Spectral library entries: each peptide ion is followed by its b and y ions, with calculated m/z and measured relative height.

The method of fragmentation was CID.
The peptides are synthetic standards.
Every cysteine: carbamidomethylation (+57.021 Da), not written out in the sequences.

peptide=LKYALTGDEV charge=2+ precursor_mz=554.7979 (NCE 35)
242.186 Th, 0.34 [b2]
247.129 Th, 0.08 [y2]
295.189 Th, 0.03 [b5^2]
362.156 Th, 0.05 [y3]
405.250 Th, 0.07 [b3]
419.177 Th, 0.20 [y4]
431.737 Th, 0.10 [b8^2]
476.287 Th, 0.44 [b4]
496.258 Th, 0.87 [b9^2]
498.256 Th, 0.05 [y9^2]
520.225 Th, 1.00 [y5]
589.371 Th, 0.97 [b5]
633.309 Th, 0.41 [y6]
690.419 Th, 0.67 [b6]
704.346 Th, 0.10 [y7]
747.440 Th, 0.08 [b7]
862.467 Th, 0.31 [b8]
867.409 Th, 0.72 [y8]
991.509 Th, 0.43 [b9]
995.504 Th, 0.03 [y9]

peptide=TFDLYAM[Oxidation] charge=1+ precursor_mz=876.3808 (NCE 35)
364.150 Th, 0.09 [b3]
400.154 Th, 0.37 [y3]
477.234 Th, 0.11 [b4]
513.238 Th, 0.09 [y4]
628.265 Th, 0.29 [y5]
640.298 Th, 0.74 [b5]
711.335 Th, 1.00 [b6]
775.333 Th, 0.04 [y6]

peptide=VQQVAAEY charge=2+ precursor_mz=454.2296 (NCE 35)
182.081 Th, 0.60 [y1]
228.134 Th, 0.05 [b2]
311.124 Th, 0.26 [y2]
356.193 Th, 0.15 [b3]
382.161 Th, 0.27 [y3]
526.298 Th, 0.44 [b5]
552.266 Th, 0.09 [y5]
597.336 Th, 0.42 [b6]
680.325 Th, 0.39 [y6]
726.378 Th, 1.00 [b7]

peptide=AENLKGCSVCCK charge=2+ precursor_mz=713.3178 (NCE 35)
307.143 Th, 0.07 [y2]
315.130 Th, 0.17 [b3]
428.214 Th, 0.13 [b4]
467.174 Th, 0.16 [y3]
499.714 Th, 0.04 [y8^2]
556.309 Th, 0.10 [b5]
560.250 Th, 0.01 [b10^2]
566.242 Th, 0.05 [y4]
613.330 Th, 0.38 [b6]
640.265 Th, 0.02 [b11^2]
653.275 Th, 0.13 [y5]
677.799 Th, 0.02 [y11^2]
773.361 Th, 0.04 [b7]
813.305 Th, 0.10 [y6]
860.393 Th, 0.02 [b8]
870.327 Th, 1.00 [y7]
959.461 Th, 0.10 [b9]
998.422 Th, 0.29 [y8]
1111.506 Th, 0.05 [y9]
1119.492 Th, 0.03 [b10]
1225.549 Th, 0.02 [y10]
1279.523 Th, 0.05 [b11]

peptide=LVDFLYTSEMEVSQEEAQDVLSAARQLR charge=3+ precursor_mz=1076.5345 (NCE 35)
401.238 Th, 0.02 [y7^2]
457.780 Th, 0.02 [y8^2]
475.255 Th, 0.03 [b4]
507.314 Th, 0.02 [y9^2]
564.828 Th, 0.01 [y10^2]
572.363 Th, 0.01 [y4]
588.339 Th, 0.06 [b5]
628.857 Th, 0.01 [y11^2]
643.400 Th, 0.02 [y5]
664.376 Th, 0.03 [y12^2]
728.897 Th, 0.04 [y13^2]
751.403 Th, 0.07 [b6]
793.418 Th, 0.02 [y14^2]
801.469 Th, 0.01 [y7]
852.450 Th, 0.07 [b7]
857.448 Th, 0.04 [y15^2]
900.964 Th, 0.22 [y16^2]
914.553 Th, 0.03 [y8]
939.482 Th, 0.06 [b8]
1013.621 Th, 0.07 [y9]
1015.019 Th, 0.17 [y18^2]
1068.525 Th, 0.02 [b9]
1080.539 Th, 0.01 [y19^2]
1145.061 Th, 0.58 [y20^2]
1188.577 Th, 0.55 [y21^2]
1199.565 Th, 0.05 [b10]
1239.100 Th, 0.79 [y22^2]
1256.707 Th, 0.01 [y11]
1320.632 Th, 1.00 [y23^2]
1327.744 Th, 0.01 [y12]
1328.608 Th, 0.05 [b11]
1377.174 Th, 0.10 [y24^2]
1406.671 Th, 0.01 [b25^2]
1427.676 Th, 0.04 [b12]
1450.708 Th, 0.09 [y25^2]
1470.700 Th, 0.01 [b26^2]
1508.222 Th, 0.07 [y26^2]
1514.708 Th, 0.01 [b13]
1527.242 Th, 0.02 [b27^2]
1557.756 Th, 0.02 [y27^2]
1585.829 Th, 0.01 [y14]

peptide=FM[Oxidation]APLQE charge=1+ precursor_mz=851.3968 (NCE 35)
276.119 Th, 0.05 [y2]
295.111 Th, 0.02 [b2]
366.148 Th, 0.05 [b3]
389.203 Th, 0.02 [y3]
463.201 Th, 0.01 [b4]
486.256 Th, 1.00 [y4]
557.293 Th, 0.61 [y5]
576.285 Th, 0.15 [b5]
704.344 Th, 0.72 [b6]

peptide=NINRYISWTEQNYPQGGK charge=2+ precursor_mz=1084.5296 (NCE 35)
389.214 Th, 0.04 [y4]
486.267 Th, 0.92 [y5]
498.278 Th, 0.16 [b4]
639.317 Th, 0.01 [b10^2]
649.330 Th, 0.28 [y6]
654.304 Th, 0.01 [y11^2]
661.342 Th, 0.15 [b5]
697.820 Th, 0.02 [y12^2]
760.368 Th, 0.02 [b12^2]
763.373 Th, 0.24 [y7]
774.426 Th, 0.60 [b6]
841.900 Th, 0.05 [b13^2]
861.458 Th, 0.25 [b7]
890.426 Th, 0.02 [b14^2]
891.432 Th, 0.30 [y8]
913.945 Th, 0.05 [y15^2]
954.455 Th, 0.04 [b15^2]
970.966 Th, 0.20 [y16^2]
982.966 Th, 0.03 [b16^2]
1011.477 Th, 0.03 [b17^2]
1020.474 Th, 0.39 [y9]
1027.508 Th, 0.09 [y17^2]
1047.537 Th, 0.61 [b8]
1121.522 Th, 0.53 [y10]
1148.585 Th, 0.21 [b9]
1277.627 Th, 0.47 [b10]
1307.601 Th, 0.19 [y11]
1394.634 Th, 0.49 [y12]
1405.686 Th, 0.31 [b11]
1507.718 Th, 0.08 [y13]
1519.729 Th, 0.41 [b12]
1670.781 Th, 0.05 [y14]
1682.792 Th, 1.00 [b13]
1907.903 Th, 0.07 [b15]
1964.925 Th, 0.03 [b16]

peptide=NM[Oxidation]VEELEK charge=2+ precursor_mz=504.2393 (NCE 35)
262.086 Th, 0.51 [b2]
276.155 Th, 0.05 [y2]
361.154 Th, 0.12 [b3]
389.239 Th, 0.09 [y3]
447.218 Th, 0.16 [y7^2]
490.197 Th, 0.09 [b4]
518.282 Th, 0.12 [y4]
619.239 Th, 0.02 [b5]
647.325 Th, 0.56 [y5]
746.393 Th, 1.00 [y6]
861.366 Th, 0.05 [b7]

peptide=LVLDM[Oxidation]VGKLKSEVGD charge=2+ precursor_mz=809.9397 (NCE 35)
290.135 Th, 0.10 [y3]
326.244 Th, 0.06 [b3]
419.177 Th, 0.04 [y4]
441.271 Th, 0.14 [b4]
466.756 Th, 0.02 [y9^2]
493.291 Th, 0.02 [b9^2]
506.209 Th, 0.16 [y5]
516.290 Th, 0.02 [y10^2]
557.339 Th, 0.20 [b10^2]
588.306 Th, 0.17 [b5]
589.808 Th, 0.30 [y11^2]
600.855 Th, 0.05 [b11^2]
634.304 Th, 0.39 [y6]
647.321 Th, 0.33 [y12^2]
665.376 Th, 0.37 [b12^2]
687.375 Th, 0.30 [b6]
703.863 Th, 1.00 [y13^2]
714.910 Th, 0.90 [b13^2]
743.421 Th, 0.70 [b14^2]
744.396 Th, 0.15 [b7]
747.388 Th, 0.39 [y7]
753.398 Th, 0.17 [y14^2]
872.491 Th, 0.21 [b8]
875.483 Th, 0.15 [y8]
932.505 Th, 0.71 [y9]
985.575 Th, 0.53 [b9]
1031.573 Th, 0.20 [y10]
1113.670 Th, 0.56 [b10]
1178.609 Th, 0.17 [y11]
1200.702 Th, 0.06 [b11]
1293.635 Th, 0.17 [y12]
1329.745 Th, 0.09 [b12]
1406.720 Th, 0.09 [y13]

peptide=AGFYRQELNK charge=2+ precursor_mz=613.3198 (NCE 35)
261.156 Th, 0.23 [y2]
276.134 Th, 0.05 [b3]
374.240 Th, 0.26 [y3]
394.225 Th, 0.02 [y6^2]
426.704 Th, 0.02 [b7^2]
475.756 Th, 0.12 [y7^2]
483.246 Th, 0.06 [b8^2]
503.282 Th, 0.06 [y4]
549.291 Th, 0.22 [y8^2]
577.801 Th, 0.23 [y9^2]
595.299 Th, 0.40 [b5]
631.341 Th, 0.06 [y5]
723.357 Th, 0.12 [b6]
787.442 Th, 0.09 [y6]
852.400 Th, 0.93 [b7]
950.505 Th, 0.10 [y7]
965.484 Th, 1.00 [b8]
1079.527 Th, 0.70 [b9]
1097.574 Th, 0.25 [y8]

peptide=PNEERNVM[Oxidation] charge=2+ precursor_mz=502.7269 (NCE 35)
166.053 Th, 0.20 [y1]
212.103 Th, 0.20 [b2]
265.122 Th, 0.05 [y2]
313.648 Th, 0.02 [b5^2]
341.146 Th, 0.16 [b3]
370.670 Th, 0.09 [b6^2]
379.165 Th, 0.03 [y3]
397.179 Th, 0.01 [y6^2]
420.204 Th, 0.24 [b7^2]
454.201 Th, 0.07 [y7^2]
470.188 Th, 1.00 [b4]
535.266 Th, 0.13 [y4]
626.289 Th, 0.05 [b5]
664.308 Th, 0.21 [y5]
740.332 Th, 0.07 [b6]
793.351 Th, 0.44 [y6]
839.401 Th, 0.41 [b7]
907.394 Th, 0.24 [y7]

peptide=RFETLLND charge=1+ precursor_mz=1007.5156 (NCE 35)
304.177 Th, 0.01 [b2]
433.219 Th, 0.13 [b3]
534.267 Th, 0.04 [b4]
647.351 Th, 0.07 [b5]
760.435 Th, 0.13 [b6]
874.478 Th, 1.00 [b7]

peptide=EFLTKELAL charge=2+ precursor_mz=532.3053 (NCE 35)
203.139 Th, 0.10 [y2]
277.118 Th, 0.57 [b2]
316.223 Th, 0.30 [y3]
390.202 Th, 0.13 [b3]
394.250 Th, 0.03 [y7^2]
431.239 Th, 0.02 [b7^2]
445.266 Th, 0.03 [y4]
466.758 Th, 0.38 [b8^2]
467.784 Th, 0.14 [y8^2]
491.250 Th, 0.12 [b4]
573.361 Th, 0.11 [y5]
619.345 Th, 0.03 [b5]
674.408 Th, 0.30 [y6]
748.388 Th, 0.36 [b6]
787.492 Th, 1.00 [y7]
861.472 Th, 0.23 [b7]
932.509 Th, 0.39 [b8]

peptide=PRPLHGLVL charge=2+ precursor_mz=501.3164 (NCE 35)
231.170 Th, 0.05 [y2]
254.161 Th, 0.09 [b2]
301.182 Th, 0.02 [b5^2]
329.693 Th, 0.13 [b6^2]
386.235 Th, 0.67 [b7^2]
401.276 Th, 0.04 [y4]
435.769 Th, 1.00 [b8^2]
464.298 Th, 0.05 [b4]
538.335 Th, 0.02 [y5]
601.357 Th, 0.10 [b5]
658.378 Th, 0.03 [b6]
748.472 Th, 0.08 [y7]
771.462 Th, 0.10 [b7]
870.531 Th, 0.08 [b8]